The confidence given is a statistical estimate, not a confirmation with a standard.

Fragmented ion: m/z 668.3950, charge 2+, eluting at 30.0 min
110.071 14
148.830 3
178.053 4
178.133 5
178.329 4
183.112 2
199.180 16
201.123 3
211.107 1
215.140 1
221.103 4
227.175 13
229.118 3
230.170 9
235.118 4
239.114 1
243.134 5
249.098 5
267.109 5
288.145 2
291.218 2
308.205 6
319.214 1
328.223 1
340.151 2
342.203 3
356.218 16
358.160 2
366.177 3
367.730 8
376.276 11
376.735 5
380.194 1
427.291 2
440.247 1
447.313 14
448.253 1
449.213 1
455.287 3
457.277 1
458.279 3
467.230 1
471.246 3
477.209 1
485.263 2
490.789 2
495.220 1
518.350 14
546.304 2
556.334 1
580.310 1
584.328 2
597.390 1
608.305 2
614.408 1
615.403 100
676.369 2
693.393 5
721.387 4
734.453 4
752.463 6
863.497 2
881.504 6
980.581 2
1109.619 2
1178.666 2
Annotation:
| m/z | ion |
|---|---|
| 376.276 | y1 |
| 447.313 | y2 |
| 518.350 | y3 |
| 615.403 | y4 |
| 752.463 | y5 |
| 376.735 | y5^2 |
| 881.504 | y6 |
| 980.581 | y7 |
| 490.789 | y7^2 |
| 1109.619 | y8 |
| 227.175 | b2 |
| 356.218 | b3 |
| 455.287 | b4 |
| 584.328 | b5 |
| 721.387 | b6 |
| 597.390 | y4-18 |
| 863.497 | y6-18 |
| 546.304 | y8-18^2 |
| 199.180 | a2 |
| 328.223 | a3 |
| 427.291 | a4 |
| 556.334 | a5 |
| 693.393 | a6 |
| 201.123 | int(EV-28) |
| 211.107 | int(EV-18) |
| 215.140 | int(LE-28) |
| 229.118 | int(EV) |
| 235.118 | int(HP) |
| 239.114 | int(EH-28) |
| 243.134 | int(LE) |
| 249.098 | int(EH-18) |
| 267.109 | int(EH) |
| 340.151 | int(EVE-18) |
| 342.203 | int(LEV) |
| 358.160 | int(EVE) |
| 366.177 | int(VEH) |
| 471.246 | int(LEVE) |
| 495.220 | int(EVEH) |
| 110.071 | immonium H |
| 230.170 | tag ion |
Peptide call: LLEVEHPAAK(tmt)
Confidence: high, 99%
Modifications: a TMT 6/10/11-plex tag on K10
Calculated mass: 1334.7761 Da
Mass error: -0.5 ppm
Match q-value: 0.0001
Protein match: T-complex protein 1 subunit alpha (TCP1, P17987)
Organism: Homo sapiens
Measured neutral mass: 1334.775 Da
Order not shown by the fragments: none

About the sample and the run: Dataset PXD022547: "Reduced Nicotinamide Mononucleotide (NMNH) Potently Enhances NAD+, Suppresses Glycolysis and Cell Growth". The sample was taken from Homo sapiens. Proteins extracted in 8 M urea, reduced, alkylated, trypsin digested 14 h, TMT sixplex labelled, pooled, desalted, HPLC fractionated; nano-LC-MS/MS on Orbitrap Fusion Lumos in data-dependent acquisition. Sample details: material: cultured cells. The enzyme used for digestion was trypsin. The fragmentation method was HCD, and the measurements were made on Orbitrap Fusion Lumos.